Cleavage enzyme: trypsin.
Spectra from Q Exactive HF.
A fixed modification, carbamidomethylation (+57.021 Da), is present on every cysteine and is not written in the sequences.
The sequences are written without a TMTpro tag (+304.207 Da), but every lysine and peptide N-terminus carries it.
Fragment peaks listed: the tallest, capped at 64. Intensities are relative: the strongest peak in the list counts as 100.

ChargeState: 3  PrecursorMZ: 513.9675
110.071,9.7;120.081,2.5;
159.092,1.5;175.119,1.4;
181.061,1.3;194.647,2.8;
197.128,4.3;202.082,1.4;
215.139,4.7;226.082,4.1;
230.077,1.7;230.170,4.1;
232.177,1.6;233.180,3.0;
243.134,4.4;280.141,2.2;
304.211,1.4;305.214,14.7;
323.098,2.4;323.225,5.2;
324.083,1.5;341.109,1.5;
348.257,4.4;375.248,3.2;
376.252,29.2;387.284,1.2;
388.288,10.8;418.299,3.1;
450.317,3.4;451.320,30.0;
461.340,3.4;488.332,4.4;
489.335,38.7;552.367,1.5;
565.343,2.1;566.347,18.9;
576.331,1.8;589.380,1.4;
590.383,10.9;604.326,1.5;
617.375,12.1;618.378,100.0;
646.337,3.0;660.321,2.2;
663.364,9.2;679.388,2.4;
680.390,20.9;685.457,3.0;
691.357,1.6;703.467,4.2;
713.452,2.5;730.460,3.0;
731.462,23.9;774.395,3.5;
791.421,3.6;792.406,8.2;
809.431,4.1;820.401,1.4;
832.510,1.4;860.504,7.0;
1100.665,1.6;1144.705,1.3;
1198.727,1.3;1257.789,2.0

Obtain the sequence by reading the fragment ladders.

From precursor m/z 513.9675 and charge 3+, the neutral mass comes to 1538.881 Da.

Start at 19.018 (water plus a proton) and follow the y series from the C-terminus:
y1 451.320: +432.302 = K(+304.21)
y2 566.347: +115.027 = D
y3 680.390: +114.043 = N
y4 809.431: +129.041 = E
Mass difference, last y ion to MH+: 730.46 = an unread stretch

b series | from N-terminus | start H+ (1.007):
b1 376.252: +375.245 = A with the terminal +304.21
b2 489.335: +113.083 = L/I
b3 618.378: +129.043 = E
b4 731.462: +113.084 = L/I
b5 860.504: +129.042 = E
From the final b ion to the full peptide (MH+, water subtracted): 661.37 = an unread stretch

Matched peptide: ALELENDK. Calculated mass: 1538.880 Da. Note that the steps do not separate L from I.

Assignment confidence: 0.99
Fragment ions: 202.082 = ND-CO internal, 215.139 = LE-CO internal, 230.077 = ND internal, 243.134 = LE internal, 305.214 = cleaved tag, 348.257 = a1, 376.252 = b1, 451.320 = y1, 461.340 = a2, 489.335 = b2, 566.347 = y2, 590.383 = a3, 618.378 = b3, 663.364 = y3-NH3, 680.390 = y3, 703.467 = a4, 713.452 = b4-H2O, 731.462 = b4, 791.421 = y4-H2O, 792.406 = y4-NH3, 809.431 = y4, 832.510 = a5, 860.504 = b5